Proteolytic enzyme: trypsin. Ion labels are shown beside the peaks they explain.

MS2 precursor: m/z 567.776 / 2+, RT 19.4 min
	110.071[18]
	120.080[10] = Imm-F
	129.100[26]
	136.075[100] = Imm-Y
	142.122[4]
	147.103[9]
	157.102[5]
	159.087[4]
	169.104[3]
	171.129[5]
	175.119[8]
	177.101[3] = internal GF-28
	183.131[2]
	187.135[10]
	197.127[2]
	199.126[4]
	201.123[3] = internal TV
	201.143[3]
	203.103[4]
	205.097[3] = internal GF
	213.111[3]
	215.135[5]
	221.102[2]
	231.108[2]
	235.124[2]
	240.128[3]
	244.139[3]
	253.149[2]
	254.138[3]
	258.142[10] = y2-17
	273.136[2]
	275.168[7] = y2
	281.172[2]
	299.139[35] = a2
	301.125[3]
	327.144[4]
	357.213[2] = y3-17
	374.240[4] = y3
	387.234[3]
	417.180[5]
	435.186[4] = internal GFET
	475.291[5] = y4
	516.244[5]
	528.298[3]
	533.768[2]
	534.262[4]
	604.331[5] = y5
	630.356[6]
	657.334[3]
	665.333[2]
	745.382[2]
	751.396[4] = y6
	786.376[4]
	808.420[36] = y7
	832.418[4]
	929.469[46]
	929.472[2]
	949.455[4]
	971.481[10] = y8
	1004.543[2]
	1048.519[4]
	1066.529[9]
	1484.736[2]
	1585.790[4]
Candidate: YYGFETVQK
Est. probability: 99%
Modifications: none
Monoisotopic mass: 1133.5393 Da
Matched intensity: 48%
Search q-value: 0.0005
Termini: one end was not made by the enzyme
Stretches of unproven order: Q8-K9